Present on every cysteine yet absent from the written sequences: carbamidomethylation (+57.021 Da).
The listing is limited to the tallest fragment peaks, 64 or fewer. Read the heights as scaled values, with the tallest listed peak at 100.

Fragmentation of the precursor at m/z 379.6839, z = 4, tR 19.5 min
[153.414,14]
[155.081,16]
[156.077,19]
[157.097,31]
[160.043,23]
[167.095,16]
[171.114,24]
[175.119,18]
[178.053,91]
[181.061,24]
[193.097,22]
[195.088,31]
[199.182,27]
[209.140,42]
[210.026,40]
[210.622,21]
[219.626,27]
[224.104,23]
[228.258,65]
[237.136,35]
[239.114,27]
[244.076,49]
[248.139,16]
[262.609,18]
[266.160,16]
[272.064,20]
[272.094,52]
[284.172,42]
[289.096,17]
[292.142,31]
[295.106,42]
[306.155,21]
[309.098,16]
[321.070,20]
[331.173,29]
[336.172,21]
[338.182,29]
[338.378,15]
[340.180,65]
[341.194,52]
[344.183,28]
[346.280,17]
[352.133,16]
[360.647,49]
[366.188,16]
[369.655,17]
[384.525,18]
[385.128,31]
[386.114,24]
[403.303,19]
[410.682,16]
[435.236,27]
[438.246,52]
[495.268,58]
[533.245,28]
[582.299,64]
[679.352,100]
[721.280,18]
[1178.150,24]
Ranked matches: {"QCNPTHVPSGPGHK": "very strong"}
Monoisotopic mass: 1514.7048 Da
Precursor error: +1.1 ppm
Intensity explained: 43%
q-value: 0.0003
Measured neutral mass: 1514.706 Da
Peaks accounted for: 219.626 = y4^2; 248.139 = y5^2; 266.160 = y2-H2O; 284.172 = y2; 289.096 = b2; 292.142 = int. PGH; 331.173 = y7-H2O^2; 338.182 = int. THV; 340.180 = y7^2; 341.194 = y3; 360.647 = b6-H2O^2; 369.655 = b6^2; 385.128 = b3-H2O; 386.114 = b3-NH3; 435.236 = int. PTHV; 438.246 = y4; 495.268 = y5; 533.245 = int. PSGPGH; 582.299 = y6; 679.352 = y7; 721.280 = b6-NH3

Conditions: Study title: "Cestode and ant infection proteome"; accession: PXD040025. This one is from Temnothorax nylanderi. Haemolymph in ammonium bicarbonate, reduced (DTT), alkylated (iodoacetamide), LysC/trypsin digested, C18 StageTip; nanoLC 50 cm C18, 90 min gradient, Orbitrap Exploris 480 Top20 DDA with HCD. Proteolysis: trypsin. Ions fragmented via HCD.